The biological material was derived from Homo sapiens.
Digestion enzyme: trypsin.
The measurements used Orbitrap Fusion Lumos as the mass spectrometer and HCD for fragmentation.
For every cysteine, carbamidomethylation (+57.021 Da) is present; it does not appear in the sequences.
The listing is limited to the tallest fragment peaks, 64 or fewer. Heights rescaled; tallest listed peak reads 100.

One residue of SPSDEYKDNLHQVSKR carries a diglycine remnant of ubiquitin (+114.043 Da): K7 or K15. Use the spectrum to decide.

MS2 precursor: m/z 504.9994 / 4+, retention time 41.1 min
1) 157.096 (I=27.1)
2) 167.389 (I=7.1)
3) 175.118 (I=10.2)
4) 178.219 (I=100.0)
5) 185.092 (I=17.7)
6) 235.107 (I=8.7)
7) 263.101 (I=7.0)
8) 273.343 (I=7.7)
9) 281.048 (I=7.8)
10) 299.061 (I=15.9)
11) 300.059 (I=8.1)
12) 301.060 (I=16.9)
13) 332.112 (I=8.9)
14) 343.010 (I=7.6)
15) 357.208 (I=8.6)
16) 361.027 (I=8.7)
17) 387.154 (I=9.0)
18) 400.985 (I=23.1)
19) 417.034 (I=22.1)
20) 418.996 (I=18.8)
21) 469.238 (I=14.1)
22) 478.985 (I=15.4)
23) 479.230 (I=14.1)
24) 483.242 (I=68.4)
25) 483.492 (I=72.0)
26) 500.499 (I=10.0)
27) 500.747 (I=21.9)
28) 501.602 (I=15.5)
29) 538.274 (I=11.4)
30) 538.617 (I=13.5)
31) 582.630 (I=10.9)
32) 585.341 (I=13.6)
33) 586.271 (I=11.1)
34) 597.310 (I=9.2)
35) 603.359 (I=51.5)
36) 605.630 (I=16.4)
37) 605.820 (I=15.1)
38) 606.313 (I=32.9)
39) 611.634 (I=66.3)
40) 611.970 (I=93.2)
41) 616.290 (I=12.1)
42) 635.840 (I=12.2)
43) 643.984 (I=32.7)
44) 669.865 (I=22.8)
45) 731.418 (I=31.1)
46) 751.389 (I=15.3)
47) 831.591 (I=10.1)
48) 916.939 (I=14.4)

On the basis of y4 at 603.359, y9(2+) at 605.820 and y5 at 731.418, the site that fits is K15, not K7. It is on K15, making the peptide SPSDEYKDNLHQVSK[+114.0429]R.

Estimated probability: 99%
Interpreted peaks: a2 at 157.096 | y1 at 175.118 | b2 at 185.092 | y5-18(2+) at 357.208 | b4 at 387.154 | y15(4+) at 483.242 | y15(4+) 13C at 483.492 | parent-18(4+) at 500.499 | parent-17(4+) at 500.747 | y13(3+) at 582.630 | y4-18 at 585.341 | y9-17(2+) at 597.310 | y4 at 603.359 | y9(2+) at 605.820 | y14(3+) at 611.634 | y14(3+) 13C at 611.970 | y15(3+) at 643.984 | y10(2+) at 669.865 | y5 at 731.418 | y11(2+) at 751.389 | y14(2+) at 916.939